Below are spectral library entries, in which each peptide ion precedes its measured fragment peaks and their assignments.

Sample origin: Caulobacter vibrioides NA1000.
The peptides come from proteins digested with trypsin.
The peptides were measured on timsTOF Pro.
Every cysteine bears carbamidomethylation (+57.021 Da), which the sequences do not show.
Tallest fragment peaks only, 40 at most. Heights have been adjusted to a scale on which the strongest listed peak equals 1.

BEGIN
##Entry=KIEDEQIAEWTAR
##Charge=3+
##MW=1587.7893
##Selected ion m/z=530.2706
# ProductMz | rel. int. | annotation
246.161 | 0.04 | 
257.134 | 0.04 | 
308.196 | 0.04 | 
336.187 | 0.04 | 
347.194 | 0.13 | 
347.205 | 0.30 | y(3)+
353.221 | 0.04 | b(3)-H2O+
372.681 | 0.04 | 
399.167 | 0.06 | 
478.748 | 0.06 | y(8)-H2O++
486.234 | 0.05 | 
486.254 | 0.19 | b(4)+
502.179 | 0.15 | internal EDEQ
515.264 | 0.06 | 
533.283 | 0.81 | y(4)+
537.306 | 0.07 | 
569.293 | 0.07 | 
596.309 | 0.04 | 
597.289 | 0.14 | b(5)-H2O+
615.303 | 0.19 | b(5)+
629.375 | 0.05 | 
632.324 | 0.23 | 
632.329 | 0.26 | 
644.315 | 0.31 | y(5)-H2O+
661.399 | 0.04 | 
662.327 | 0.85 | y(5)+
697.360 | 0.05 | 
715.357 | 0.16 | y(6)-H2O+
726.334 | 0.31 | b(6)-NH3+
733.362 | 1.00 | y(6)+
735.382 | 0.07 | 
743.358 | 0.86 | b(6)+
789.456 | 0.06 | 
811.416 | 0.08 | 
828.395 | 0.04 | 
828.441 | 0.06 | y(7)-H2O+
846.449 | 0.15 | y(7)+
856.441 | 0.26 | b(7)+
888.533 | 0.03 | 
910.458 | 0.06 | b(8)-NH3+
END
P(correct): 0.99